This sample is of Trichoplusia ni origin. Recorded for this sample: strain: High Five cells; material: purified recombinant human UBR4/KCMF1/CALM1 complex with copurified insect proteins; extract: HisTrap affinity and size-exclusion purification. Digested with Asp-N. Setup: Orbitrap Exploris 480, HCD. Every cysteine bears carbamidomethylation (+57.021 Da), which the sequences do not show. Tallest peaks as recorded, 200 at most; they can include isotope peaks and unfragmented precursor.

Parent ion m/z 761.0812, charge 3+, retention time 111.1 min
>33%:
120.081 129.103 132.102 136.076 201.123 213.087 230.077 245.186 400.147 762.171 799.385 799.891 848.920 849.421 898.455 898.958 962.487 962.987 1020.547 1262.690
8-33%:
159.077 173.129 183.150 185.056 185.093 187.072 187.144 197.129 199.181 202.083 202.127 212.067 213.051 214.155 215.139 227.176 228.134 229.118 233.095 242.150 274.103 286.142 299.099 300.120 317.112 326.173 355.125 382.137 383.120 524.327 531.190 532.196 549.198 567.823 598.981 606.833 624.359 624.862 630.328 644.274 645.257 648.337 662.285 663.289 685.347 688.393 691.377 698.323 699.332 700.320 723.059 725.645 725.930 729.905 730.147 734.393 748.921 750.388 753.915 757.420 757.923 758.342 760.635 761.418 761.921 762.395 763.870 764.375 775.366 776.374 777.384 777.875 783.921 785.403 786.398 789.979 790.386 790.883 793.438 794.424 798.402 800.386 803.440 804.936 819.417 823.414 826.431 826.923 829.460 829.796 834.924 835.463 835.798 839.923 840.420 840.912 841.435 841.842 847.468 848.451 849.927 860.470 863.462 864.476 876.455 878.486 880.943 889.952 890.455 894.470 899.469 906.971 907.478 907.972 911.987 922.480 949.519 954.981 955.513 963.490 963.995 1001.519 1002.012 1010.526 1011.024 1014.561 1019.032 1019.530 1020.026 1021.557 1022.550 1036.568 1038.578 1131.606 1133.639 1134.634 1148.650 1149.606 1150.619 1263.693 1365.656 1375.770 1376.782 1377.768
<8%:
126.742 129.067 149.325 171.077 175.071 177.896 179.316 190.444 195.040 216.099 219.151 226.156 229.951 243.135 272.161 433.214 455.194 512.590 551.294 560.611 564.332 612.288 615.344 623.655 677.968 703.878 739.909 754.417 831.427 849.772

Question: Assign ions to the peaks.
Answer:
132.102 y1
202.083 a2
212.067 b2-H2O
213.051 b2-NH3
227.176 y2-H2O
230.077 b2
245.186 y2
272.161 TAV internal
299.099 b3-H2O
317.112 b3
400.147 b4-H2O
433.214 STML internal
531.190 b5-H2O
532.196 b5-H2O M+1
549.198 b5
644.274 b6-H2O
645.257 b6-NH3
662.285 b6
663.289 b6 M+1
758.342 b7-NH3
763.870 b15 2+
764.375 b15 2+ M+1
775.366 b7
790.386 b16-H2O 2+
790.883 b16-H2O 2+ M+1
799.385 b16 2+
799.891 b16 2+ M+1
800.386 b16 2+ M+2
839.923 b17-H2O 2+
840.420 b17-H2O 2+ M+1
848.920 b17 2+
849.421 b17 2+ M+1
849.927 b17 2+ M+2
889.952 b18-NH3 2+
890.455 b18-NH3 2+ M+1
898.455 b18 2+
898.958 b18 2+ M+1
962.487 b19 2+
962.987 b19 2+ M+1
963.490 b19 2+ M+2
963.995 b19 2+ M+3
1010.526 b20-NH3 2+
1011.024 b20-NH3 2+ M+1
1019.032 b20 2+
1019.530 b20 2+ M+1
1020.026 b20 2+ M+2

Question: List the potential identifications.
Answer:
  DNSTMLIEAAKGGHTAVVQLLL (confidence 99%)

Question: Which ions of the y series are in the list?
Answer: y1 and y2.

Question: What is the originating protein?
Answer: Ankyrin repeat domain-containing protein 17 isoform X1 (LOC113496677, A0A7E5VUF2), residues 658 to 679.